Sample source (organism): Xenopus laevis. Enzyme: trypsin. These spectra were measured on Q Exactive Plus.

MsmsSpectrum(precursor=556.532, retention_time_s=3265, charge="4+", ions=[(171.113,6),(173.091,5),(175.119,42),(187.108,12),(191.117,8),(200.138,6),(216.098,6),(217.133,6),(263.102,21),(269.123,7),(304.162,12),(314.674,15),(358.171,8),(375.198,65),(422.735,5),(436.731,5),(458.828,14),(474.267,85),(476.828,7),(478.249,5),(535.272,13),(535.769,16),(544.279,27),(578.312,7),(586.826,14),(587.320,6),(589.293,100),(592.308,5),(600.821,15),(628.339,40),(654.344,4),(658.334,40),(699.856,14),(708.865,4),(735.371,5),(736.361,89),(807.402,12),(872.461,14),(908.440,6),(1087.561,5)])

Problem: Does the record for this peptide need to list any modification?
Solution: Yes - deamidation on N11.

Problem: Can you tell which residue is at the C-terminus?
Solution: Arginine, symbol R.

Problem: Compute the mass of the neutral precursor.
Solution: 2222.099 Da, where the mass equals 4 times (m/z − 1.00728).

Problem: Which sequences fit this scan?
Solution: LRKDDPFTNLN(deam)TAFDVAER
Confidence: 99%

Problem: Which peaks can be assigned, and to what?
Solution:
- 175.119: y1
- 304.162: y2
- 375.198: y3
- 474.267: y4
- 589.293: y5
- 736.361: y6
- 807.402: y7
- 908.440: y8
- 628.339: b5
- 314.674: b5++
- 872.461: b7
- 436.731: b7++
- 1087.561: b9
- 544.279: b9++
- 600.821: b10++
- 658.334: b11++
- 708.865: b12++
- 358.171: y3-NH3
- 478.249: b8-H2O++
- 535.272: b9-H2O++
- 535.769: b9-NH3++
- 592.308: b10-NH3++
- 699.856: b12-H2O++
- 735.371: b13-H2O++
- 171.113: int(VA)
- 173.091: int(TA)
- 216.098: int(TN)
- 263.102: int(FD)

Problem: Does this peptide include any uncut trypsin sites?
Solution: 2 (after R2 and K3).